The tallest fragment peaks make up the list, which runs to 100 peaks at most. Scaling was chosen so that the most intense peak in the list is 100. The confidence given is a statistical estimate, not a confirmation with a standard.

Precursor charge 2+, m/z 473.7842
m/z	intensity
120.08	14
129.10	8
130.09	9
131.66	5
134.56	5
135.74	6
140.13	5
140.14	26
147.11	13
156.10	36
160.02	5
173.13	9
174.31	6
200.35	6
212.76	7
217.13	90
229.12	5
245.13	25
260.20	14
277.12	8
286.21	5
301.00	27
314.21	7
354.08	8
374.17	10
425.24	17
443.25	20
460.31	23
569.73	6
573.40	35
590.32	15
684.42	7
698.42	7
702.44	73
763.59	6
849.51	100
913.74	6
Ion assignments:
147.11 → y1 +K
260.20 → y2 +L
460.31 → y3 +K[+72.0211]
573.40 → y4 +I
702.44 → y5 +E
849.51 → y6 +F
245.13 → b2 +PF
374.17 → b3 +E
129.10 → y1-H2O
130.09 → y1-NH3
684.42 → y5-H2O
217.13 → a2
277.12 → FE internal
286.21 → IK[+72.0211]-CO internal
314.21 → IK[+72.0211] internal
425.24 → EIK[+72.0211]-H2O internal
443.25 → EIK[+72.0211] internal
590.32 → FEIK[+72.0211] internal
120.08 → imm(F)
Potential peptides:
- PFEIK[+72.0211]LK, probability 0.90
Molecular formula: C46H75N9O12
Theoretical neutral mass: 945.5535 Da
Precursor mass error: +0.3 ppm
Cleavages seen: 6 of 6
Observed mass: 945.554 Da

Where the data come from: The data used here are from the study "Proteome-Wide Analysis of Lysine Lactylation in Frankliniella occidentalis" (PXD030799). Organism(s): Frankliniella sp. BIOUG14947-G11. Whole thrips ground in liquid nitrogen, urea lysis, TCA precipitation, trypsin digestion, anti-L-lactyllysine antibody immunoaffinity enrichment; nanoLC reversed-phase C18, 60 min gradient, Orbitrap data-dependent MS/MS (HCD). Protein cleavage by trypsin. The peptide ions were fragmented by HCD; the mass spectrometer was Q Exactive HF.